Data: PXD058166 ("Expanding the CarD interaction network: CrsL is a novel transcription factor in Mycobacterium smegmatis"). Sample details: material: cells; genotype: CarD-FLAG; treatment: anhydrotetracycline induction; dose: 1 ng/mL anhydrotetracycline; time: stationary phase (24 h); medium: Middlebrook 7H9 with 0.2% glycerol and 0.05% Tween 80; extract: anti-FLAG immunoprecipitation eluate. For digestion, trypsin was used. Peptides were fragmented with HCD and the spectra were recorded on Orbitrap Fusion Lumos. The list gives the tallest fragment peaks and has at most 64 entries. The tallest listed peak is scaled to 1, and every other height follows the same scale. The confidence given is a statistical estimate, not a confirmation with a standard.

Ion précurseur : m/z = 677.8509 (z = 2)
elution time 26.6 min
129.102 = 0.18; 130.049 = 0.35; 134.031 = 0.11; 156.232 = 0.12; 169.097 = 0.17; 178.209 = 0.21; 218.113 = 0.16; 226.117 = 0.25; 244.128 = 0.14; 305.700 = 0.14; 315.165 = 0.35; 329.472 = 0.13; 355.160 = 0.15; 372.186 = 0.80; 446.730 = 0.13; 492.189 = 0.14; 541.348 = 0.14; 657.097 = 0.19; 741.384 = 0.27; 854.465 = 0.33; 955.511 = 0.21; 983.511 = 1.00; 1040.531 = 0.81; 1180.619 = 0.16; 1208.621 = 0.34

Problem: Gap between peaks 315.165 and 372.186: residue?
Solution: The observed gap, 57.021, agrees with the residue mass of glycine (G), 57.021.

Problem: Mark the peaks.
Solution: 218.113 y2; 315.165 y3; 372.186 y4; 741.384 b7; 854.465 b8; 983.511 b9; 1040.531 b10; 1208.621 b12; 130.049 y1-NH3; 355.160 y4-NH3; 955.511 a9; 1180.619 a12; 169.097 internal-PA; 226.117 internal-GPA

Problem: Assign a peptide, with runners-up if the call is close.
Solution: AAAIREELEGPAQ (confident, 99%)

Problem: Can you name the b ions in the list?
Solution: b7, b8, b9, b10 and b12.

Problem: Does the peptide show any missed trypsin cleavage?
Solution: The enzyme failed to cut after R5, giving a count of 1.

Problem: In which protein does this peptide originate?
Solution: Integral membrane protein (MSMEI_5032, I7GDM1), residues 103 to 115.